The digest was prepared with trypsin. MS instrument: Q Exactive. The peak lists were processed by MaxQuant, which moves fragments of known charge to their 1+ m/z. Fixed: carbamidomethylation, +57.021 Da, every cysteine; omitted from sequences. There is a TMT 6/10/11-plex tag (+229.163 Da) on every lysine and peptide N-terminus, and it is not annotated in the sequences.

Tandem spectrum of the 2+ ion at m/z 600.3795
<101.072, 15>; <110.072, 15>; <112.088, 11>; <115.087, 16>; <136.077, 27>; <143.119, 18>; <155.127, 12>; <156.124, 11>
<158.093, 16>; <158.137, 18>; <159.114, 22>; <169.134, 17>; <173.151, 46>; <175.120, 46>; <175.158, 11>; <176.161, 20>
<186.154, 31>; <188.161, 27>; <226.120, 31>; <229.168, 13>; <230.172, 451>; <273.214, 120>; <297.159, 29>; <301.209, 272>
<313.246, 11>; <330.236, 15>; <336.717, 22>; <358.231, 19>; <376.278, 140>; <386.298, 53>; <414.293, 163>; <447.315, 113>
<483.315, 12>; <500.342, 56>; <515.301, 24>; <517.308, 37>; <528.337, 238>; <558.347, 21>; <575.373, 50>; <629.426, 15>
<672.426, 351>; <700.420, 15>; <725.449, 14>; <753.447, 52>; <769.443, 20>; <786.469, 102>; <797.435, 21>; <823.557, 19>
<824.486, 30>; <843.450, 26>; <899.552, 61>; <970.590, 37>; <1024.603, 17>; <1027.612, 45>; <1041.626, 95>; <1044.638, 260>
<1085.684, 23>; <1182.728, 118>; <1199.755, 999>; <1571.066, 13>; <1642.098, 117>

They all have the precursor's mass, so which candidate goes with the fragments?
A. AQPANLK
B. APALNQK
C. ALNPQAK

C, i.e. ALNPQAK.

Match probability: 99%
Peaks accounted for: 376.278 (y1), 447.315 (y2), 575.373 (y3), 672.426 (y4), 336.717 (y4^2), 786.469 (y5), 899.552 (y6), 301.209 (b1), 414.293 (b2), 528.337 (b3), 753.447 (b5), 824.486 (b6), 558.347 (y3-17), 769.443 (y5-17), 273.214 (a1), 386.298 (a2), 500.342 (a3), 725.449 (a5), 1199.755 (precursor), 297.159 (internal-PQA), 101.072 (immonium Q), 230.172 (tag ion)